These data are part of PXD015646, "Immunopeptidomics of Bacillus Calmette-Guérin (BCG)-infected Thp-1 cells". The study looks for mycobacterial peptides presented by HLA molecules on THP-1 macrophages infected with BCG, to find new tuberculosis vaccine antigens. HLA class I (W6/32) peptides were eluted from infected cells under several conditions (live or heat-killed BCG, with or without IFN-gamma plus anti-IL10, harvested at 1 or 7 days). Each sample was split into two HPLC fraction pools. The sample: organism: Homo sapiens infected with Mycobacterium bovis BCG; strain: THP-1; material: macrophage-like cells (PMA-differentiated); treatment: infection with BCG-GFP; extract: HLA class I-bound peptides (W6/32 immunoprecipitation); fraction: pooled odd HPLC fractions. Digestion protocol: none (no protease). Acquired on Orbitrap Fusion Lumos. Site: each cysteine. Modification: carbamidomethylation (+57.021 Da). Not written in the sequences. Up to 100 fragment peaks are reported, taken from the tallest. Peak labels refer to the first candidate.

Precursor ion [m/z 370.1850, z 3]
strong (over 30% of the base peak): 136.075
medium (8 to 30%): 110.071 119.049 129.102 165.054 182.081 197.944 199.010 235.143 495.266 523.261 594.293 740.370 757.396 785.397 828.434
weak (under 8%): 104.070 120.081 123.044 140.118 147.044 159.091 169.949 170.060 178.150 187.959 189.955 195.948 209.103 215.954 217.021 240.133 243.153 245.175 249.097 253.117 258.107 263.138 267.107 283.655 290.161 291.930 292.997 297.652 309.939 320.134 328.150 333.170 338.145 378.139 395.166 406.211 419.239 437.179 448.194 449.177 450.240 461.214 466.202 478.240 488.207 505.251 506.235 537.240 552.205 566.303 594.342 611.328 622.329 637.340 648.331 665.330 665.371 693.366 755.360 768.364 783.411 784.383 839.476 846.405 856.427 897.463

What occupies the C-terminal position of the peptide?
Y = tyrosine.

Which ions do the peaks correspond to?
ion	m/z
y1	182.081
y2	253.117
y4	461.214
y7	846.405
b2	263.138
b5	648.331
b6	785.397
b7	856.427
b6-NH3	768.364
a2	235.143
a6	757.396
a7	828.434
EHA-H2O internal	320.134
EHA internal	338.145
QEH internal	395.166
QEHA internal	466.202
KQEH internal	523.261
imm H	110.071
imm Y	136.075

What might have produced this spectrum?
YVKQEHAAY
Chance of being right: 98%
Could also be: none